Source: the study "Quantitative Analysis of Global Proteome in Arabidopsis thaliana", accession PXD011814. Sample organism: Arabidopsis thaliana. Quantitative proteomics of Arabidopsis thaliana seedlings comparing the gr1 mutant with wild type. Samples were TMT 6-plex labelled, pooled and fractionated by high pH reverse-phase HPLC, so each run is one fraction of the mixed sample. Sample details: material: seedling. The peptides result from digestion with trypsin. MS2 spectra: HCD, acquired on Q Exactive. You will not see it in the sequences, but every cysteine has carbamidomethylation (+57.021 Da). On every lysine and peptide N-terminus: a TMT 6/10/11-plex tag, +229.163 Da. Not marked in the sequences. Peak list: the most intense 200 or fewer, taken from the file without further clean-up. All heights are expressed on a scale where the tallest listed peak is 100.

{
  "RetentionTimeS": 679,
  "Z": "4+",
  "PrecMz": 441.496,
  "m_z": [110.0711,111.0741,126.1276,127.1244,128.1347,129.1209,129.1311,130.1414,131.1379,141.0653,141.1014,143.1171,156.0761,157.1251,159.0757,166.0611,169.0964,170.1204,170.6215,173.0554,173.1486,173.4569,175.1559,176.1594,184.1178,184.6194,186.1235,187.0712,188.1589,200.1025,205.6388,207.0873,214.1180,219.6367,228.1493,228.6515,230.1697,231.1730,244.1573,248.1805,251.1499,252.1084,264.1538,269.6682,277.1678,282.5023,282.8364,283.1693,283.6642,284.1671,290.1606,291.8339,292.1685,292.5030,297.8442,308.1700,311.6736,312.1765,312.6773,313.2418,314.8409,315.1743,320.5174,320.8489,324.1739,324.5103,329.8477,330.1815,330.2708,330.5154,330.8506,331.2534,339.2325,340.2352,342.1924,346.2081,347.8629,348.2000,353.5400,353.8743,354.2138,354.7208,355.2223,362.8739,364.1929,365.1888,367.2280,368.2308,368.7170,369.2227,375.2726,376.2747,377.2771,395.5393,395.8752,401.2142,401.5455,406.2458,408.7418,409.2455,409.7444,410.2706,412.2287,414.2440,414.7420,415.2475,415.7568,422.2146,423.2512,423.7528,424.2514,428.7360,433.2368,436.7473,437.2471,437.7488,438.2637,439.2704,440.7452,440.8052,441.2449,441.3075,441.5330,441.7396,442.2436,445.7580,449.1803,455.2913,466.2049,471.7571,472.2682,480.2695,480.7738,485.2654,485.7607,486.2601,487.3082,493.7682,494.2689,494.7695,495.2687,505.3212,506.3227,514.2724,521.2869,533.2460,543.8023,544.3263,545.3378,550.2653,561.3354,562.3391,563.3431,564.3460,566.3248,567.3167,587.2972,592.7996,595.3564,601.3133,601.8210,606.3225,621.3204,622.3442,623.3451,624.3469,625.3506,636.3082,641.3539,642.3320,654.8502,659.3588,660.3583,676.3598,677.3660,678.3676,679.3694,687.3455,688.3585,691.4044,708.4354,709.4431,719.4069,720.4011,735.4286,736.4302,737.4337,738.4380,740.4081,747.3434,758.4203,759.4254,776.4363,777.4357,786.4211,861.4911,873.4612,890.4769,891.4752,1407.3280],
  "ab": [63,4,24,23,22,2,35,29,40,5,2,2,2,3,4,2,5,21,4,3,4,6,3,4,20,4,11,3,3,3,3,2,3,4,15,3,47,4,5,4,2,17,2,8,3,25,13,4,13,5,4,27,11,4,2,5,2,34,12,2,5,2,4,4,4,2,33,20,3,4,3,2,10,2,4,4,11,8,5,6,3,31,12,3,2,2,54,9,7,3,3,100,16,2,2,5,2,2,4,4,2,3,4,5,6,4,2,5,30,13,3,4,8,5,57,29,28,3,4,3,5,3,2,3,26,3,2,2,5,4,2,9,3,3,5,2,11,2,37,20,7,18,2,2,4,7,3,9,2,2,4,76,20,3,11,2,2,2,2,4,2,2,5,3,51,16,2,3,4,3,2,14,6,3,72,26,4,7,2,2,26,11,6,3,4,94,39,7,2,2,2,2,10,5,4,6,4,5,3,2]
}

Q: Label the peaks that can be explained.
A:
376.2747  y(1)+
505.3212  y(2)+
562.3391  y(3)+
677.3660  y(4)+
776.4363  y(5)+
890.4769  y(6)+
514.2724  y(7)++
367.2280  b(1)+
184.1178  b(1)++
438.2637  b(2)+
219.6367  b(2)++
566.3248  b(3)+
283.6642  b(3)++
623.3451  b(4)+
312.1765  b(4)++
736.4302  b(5)+
368.7170  b(5)++
437.2471  b(6)++
291.8339  b(6)+++
494.2689  b(7)++
329.8477  b(7)+++
543.8023  b(8)++
362.8739  b(8)+++
601.3133  b(9)++
401.2142  b(9)+++
487.3082  y(2)-H2O+
244.1573  y(2)-H2O++
544.3263  y(3)-H2O+
659.3588  y(4)-H2O+
758.4203  y(5)-H2O+
606.3225  b(4)-NH3+
719.4069  b(5)-NH3+
428.7360  b(6)-NH3++
485.2654  b(7)-H2O++
485.7607  b(7)-NH3++
592.7996  b(9)-NH3++
621.3204  b(10)-NH3++
339.2325  a(1)+
410.2706  a(2)+
708.4354  a(5)+
159.0757  internal-GE-CO
173.0554  internal-DG
186.1235  internal-NV-CO
187.0712  internal-GE
200.1025  internal-AQ
214.1180  internal-NV
251.1499  internal-IH
252.1084  internal-HN
308.1700  internal-GIH
422.2146  internal-GIHN
466.2049  internal-HNVD
110.0711  immonium H
230.1697  tag ion
126.1276  reporter
127.1244  reporter
128.1347  reporter
129.1311  reporter
130.1414  reporter
131.1379  reporter
111.0741  immonium H iso1
184.6194  b(1)++ iso1
231.1730  tag ion iso1
284.1671  b(3)++ iso1
292.1685  b(6)+++ iso1
292.5030  b(6)+++ iso2
312.6773  b(4)++ iso1
330.1815  b(7)+++ iso1
330.5154  b(7)+++ iso2
330.8506  b(7)+++ iso3
340.2352  a(1)+ iso1
368.2308  b(1)+ iso1
377.2771  y(1)+ iso1
401.5455  b(9)+++ iso1
437.7488  b(6)++ iso1
439.2704  b(2)+ iso1
486.2601  b(7)-NH3++ iso1
494.7695  b(7)++ iso1
495.2687  b(7)++ iso2
506.3227  y(2)+ iso1
563.3431  y(3)+ iso1
564.3460  y(3)+ iso2
624.3469  b(4)+ iso1
625.3506  b(4)+ iso2
660.3583  y(4)-H2O+ iso1
678.3676  y(4)+ iso1
679.3694  y(4)+ iso2
709.4431  a(5)+ iso1
737.4337  b(5)+ iso1
738.4380  b(5)+ iso2
759.4254  y(5)-H2O+ iso1
777.4357  y(5)+ iso1
891.4752  y(6)+ iso1

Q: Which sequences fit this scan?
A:
* HAQGIHNVDGEK (high, 99%)

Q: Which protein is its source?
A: Phosphoglycerate mutase-like protein 1 (At5g64460, Q9FGF0), residues 23 to 34.

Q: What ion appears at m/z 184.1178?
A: The identity of the m/z 184.1178 peak is b(1)++: the first residue (H), charge 2+.